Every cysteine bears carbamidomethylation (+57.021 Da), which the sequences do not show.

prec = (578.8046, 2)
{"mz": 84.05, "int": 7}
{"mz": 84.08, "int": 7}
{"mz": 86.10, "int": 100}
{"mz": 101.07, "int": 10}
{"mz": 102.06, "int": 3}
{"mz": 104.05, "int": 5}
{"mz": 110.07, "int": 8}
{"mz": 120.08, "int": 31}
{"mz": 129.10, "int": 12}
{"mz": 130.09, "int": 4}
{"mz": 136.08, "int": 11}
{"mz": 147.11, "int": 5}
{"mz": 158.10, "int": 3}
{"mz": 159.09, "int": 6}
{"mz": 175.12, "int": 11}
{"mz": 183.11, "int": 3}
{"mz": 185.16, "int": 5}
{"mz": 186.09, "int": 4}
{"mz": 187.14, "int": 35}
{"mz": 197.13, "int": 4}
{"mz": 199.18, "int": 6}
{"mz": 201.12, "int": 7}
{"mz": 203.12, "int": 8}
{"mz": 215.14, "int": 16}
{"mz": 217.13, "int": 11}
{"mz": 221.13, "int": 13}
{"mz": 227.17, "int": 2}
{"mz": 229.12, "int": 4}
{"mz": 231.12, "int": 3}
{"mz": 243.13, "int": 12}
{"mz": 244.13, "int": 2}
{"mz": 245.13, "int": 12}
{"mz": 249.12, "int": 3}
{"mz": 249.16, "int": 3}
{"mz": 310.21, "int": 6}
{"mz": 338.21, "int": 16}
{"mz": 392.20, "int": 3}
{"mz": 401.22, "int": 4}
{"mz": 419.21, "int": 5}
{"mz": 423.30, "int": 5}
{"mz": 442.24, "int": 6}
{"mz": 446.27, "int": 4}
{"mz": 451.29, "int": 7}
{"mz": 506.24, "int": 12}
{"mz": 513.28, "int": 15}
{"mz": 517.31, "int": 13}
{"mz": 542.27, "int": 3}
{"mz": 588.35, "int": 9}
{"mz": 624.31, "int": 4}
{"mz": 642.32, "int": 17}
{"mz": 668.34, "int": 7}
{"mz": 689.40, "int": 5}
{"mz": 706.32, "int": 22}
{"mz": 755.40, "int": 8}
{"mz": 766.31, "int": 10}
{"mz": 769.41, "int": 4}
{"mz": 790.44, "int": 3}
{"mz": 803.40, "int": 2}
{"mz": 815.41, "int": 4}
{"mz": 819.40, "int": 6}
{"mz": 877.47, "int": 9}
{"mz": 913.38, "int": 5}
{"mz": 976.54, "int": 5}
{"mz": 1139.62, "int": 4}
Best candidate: [Gln->pyro-Glu]-QLIIEASPM[Oxidation]R
How sure: 0.98
Formula: C50H85N13O16S
Theoretical neutral mass: 1155.5958 Da
Matched intensity: 44%
Protein match: Vitellogenin (NEMVEDRAFT_v1g205229, A7S177)
Organism: Nematostella vectensis
Measured neutral mass: 1155.595 Da
Order taken from the database: Q1-I3, E5-A6, P8-M9
Fragment assignments:
{"mz": 84.05, "int": 7} = a1
{"mz": 84.08, "int": 7} = ?
{"mz": 86.10, "int": 100} = imm L/I
{"mz": 101.07, "int": 10} = imm Q
{"mz": 102.06, "int": 3} = imm E
{"mz": 104.05, "int": 5} = imm M
{"mz": 110.07, "int": 8} = ?
{"mz": 120.08, "int": 31} = ?
{"mz": 129.10, "int": 12} = ?
{"mz": 130.09, "int": 4} = ?
{"mz": 136.08, "int": 11} = ?
{"mz": 147.11, "int": 5} = ?
{"mz": 158.10, "int": 3} = ?
{"mz": 159.09, "int": 6} = ?
{"mz": 175.12, "int": 11} = y1
{"mz": 183.11, "int": 3} = ?
{"mz": 185.16, "int": 5} = ?
{"mz": 186.09, "int": 4} = ?
{"mz": 187.14, "int": 35} = ?
{"mz": 197.13, "int": 4} = a2
{"mz": 199.18, "int": 6} = ?
{"mz": 201.12, "int": 7} = ?
{"mz": 203.12, "int": 8} = ?
{"mz": 215.14, "int": 16} = ?
{"mz": 217.13, "int": 11} = ?
{"mz": 221.13, "int": 13} = ?
{"mz": 227.17, "int": 2} = ?
{"mz": 229.12, "int": 4} = ?
{"mz": 231.12, "int": 3} = ?
{"mz": 243.13, "int": 12} = ?
{"mz": 244.13, "int": 2} = ?
{"mz": 245.13, "int": 12} = ?
{"mz": 249.12, "int": 3} = ?
{"mz": 249.16, "int": 3} = ?
{"mz": 310.21, "int": 6} = a3
{"mz": 338.21, "int": 16} = b3
{"mz": 392.20, "int": 3} = ?
{"mz": 401.22, "int": 4} = ?
{"mz": 419.21, "int": 5} = y3
{"mz": 423.30, "int": 5} = a4
{"mz": 442.24, "int": 6} = y4-CH4SO
{"mz": 446.27, "int": 4} = ?
{"mz": 451.29, "int": 7} = b4
{"mz": 506.24, "int": 12} = y4
{"mz": 513.28, "int": 15} = y5-CH4SO
{"mz": 517.31, "int": 13} = ?
{"mz": 542.27, "int": 3} = ?
{"mz": 588.35, "int": 9} = ?
{"mz": 624.31, "int": 4} = ?
{"mz": 642.32, "int": 17} = y6-CH4SO
{"mz": 668.34, "int": 7} = ?
{"mz": 689.40, "int": 5} = ?
{"mz": 706.32, "int": 22} = y6
{"mz": 755.40, "int": 8} = y7-CH4SO
{"mz": 766.31, "int": 10} = ?
{"mz": 769.41, "int": 4} = ?
{"mz": 790.44, "int": 3} = ?
{"mz": 803.40, "int": 2} = ?
{"mz": 815.41, "int": 4} = ?
{"mz": 819.40, "int": 6} = y7
{"mz": 877.47, "int": 9} = ?
{"mz": 913.38, "int": 5} = ?
{"mz": 976.54, "int": 5} = ?
{"mz": 1139.62, "int": 4} = ?

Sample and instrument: The analysed material came from Nematostella vectensis. Eggs dejellied with cysteine; lysis in 8 M urea/ammonium bicarbonate, DTT/iodoacetamide, trypsin digestion, C18 StageTip desalting; nanoUHPLC 180-min gradient on 50 cm PepMap C18, Q Exactive Plus, data-dependent top-15 HCD. The peptides result from digestion with trypsin. The software merged each recognised isotope cluster into one peak at charge 1.